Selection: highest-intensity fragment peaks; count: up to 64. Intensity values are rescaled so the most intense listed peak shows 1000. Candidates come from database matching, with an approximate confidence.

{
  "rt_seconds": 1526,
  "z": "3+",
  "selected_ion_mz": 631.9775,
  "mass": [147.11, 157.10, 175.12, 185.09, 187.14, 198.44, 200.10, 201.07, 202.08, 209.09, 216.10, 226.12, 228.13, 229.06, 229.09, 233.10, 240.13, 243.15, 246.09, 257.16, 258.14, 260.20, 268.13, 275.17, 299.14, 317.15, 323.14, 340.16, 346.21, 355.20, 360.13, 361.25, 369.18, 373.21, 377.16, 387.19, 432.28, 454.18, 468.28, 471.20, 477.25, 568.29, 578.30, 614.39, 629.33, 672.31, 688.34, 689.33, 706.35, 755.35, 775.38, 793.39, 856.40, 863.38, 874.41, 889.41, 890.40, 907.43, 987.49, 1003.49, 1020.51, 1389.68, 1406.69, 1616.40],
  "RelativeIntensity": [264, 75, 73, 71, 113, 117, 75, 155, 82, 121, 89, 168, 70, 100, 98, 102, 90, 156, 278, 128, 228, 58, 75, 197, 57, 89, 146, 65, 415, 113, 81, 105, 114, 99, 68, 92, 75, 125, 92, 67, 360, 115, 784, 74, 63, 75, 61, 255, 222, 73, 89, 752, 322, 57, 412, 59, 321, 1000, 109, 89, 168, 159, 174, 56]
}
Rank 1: MNNKPSTTLNSQTMAQK (0.99)
Calculated mass: 1892.9084 Da | Error: +1.2 ppm | Matched intensity: 78% | Bond coverage: 14 of 16 | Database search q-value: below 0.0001 | Neutral mass: 1892.911 Da | Order not shown by the fragments: M1-N2, P5-S6
Peak identities:
ion	m/z
y1	147.11
int(PS-28)	157.10
int(PS)	185.09
int(AQ)	200.10
int(NS)	202.08
int(SQ)	216.10
int(LN)	228.13
b2-17	229.06
int(NN)	229.09
int(TM)	233.10
int(NK)	243.15
b2	246.09
y2-18	257.16
y2-17	258.14
y2	275.17
int(SQT-18)	299.14
int(SQT)	317.15
y3	346.21
b3	360.13
b7(2+)	387.19
b4-17	471.20
y4	477.25
y5	578.30
b6	672.31
y6-18	688.34
y6-17	689.33
y6	706.35
b7-18	755.35
y7-18	775.38
y7	793.39
b8-18	856.40
b8	874.41
y8-18	889.41
y8-17	890.40
y8	907.43
b9	987.49
y9-17	1003.49
y9	1020.51
y13-17	1389.68
y13	1406.69

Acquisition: Species: Schistosoma mansoni. The study maps the proteins of the esophagus and gut of adult Schistosoma mansoni to find vaccine candidates targeted by protective immunity. Dissected esophageal fragments and male heads were compared by shotgun proteomics with the posterior third of the male body, used as a reference proteome for relative quantification. Recorded for this sample: material: esophageal fragment; time: adult, 45 days after mouse infection. The protease used was trypsin.